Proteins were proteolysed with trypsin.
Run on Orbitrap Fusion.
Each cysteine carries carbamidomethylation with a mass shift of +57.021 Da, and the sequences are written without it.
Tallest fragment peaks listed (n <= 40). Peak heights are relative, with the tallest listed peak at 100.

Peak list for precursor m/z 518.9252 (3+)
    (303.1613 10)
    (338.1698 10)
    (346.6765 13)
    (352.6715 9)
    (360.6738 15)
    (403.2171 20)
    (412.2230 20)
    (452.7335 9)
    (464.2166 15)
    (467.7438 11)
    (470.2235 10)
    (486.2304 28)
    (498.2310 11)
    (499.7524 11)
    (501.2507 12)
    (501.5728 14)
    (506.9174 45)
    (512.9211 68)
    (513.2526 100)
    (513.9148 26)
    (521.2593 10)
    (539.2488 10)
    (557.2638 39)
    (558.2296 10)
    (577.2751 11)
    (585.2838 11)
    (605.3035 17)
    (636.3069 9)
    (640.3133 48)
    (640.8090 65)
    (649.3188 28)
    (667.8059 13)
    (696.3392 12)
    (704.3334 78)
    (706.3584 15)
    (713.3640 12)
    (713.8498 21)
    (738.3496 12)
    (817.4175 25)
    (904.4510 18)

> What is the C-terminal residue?
Residue: lysine (K).

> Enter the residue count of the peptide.
Peptide length = 13 residues.

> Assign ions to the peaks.
mz,ion
486.2304,y4
557.2638,y5 +A
704.3334,y6 +F
352.6715,y6²⁺
817.4175,y7 +I
904.4510,y8 +S
452.7335,y8²⁺
521.2593,y9²⁺ +H
585.2838,y10²⁺ +Q
649.3188,y11²⁺ +Q
713.3640,y12²⁺ +K
738.3496,b6
499.7524,b8²⁺ +IF
539.2488,y5-H2O
640.3133,y11-H2O²⁺
640.8090,y11-NH3²⁺
360.6738,b6-H2O²⁺
512.9211,parent-H2O³⁺
513.2526,parent-NH3³⁺

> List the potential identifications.
EKQQHSIFASHDK (high)

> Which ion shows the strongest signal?
Ion parent-NH3³⁺ is the peak at m/z 513.2526: the whole peptide after loss of ammonia.

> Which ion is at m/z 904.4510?
The peak at m/z 904.4510 is assigned to y8, which represents the last 8 residues (SIFASHDK), charge 1+.

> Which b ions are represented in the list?
b6 and b8.

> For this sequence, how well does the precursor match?
Referenced to the computed m/z of 518.9268, the error is -3.1 ppm.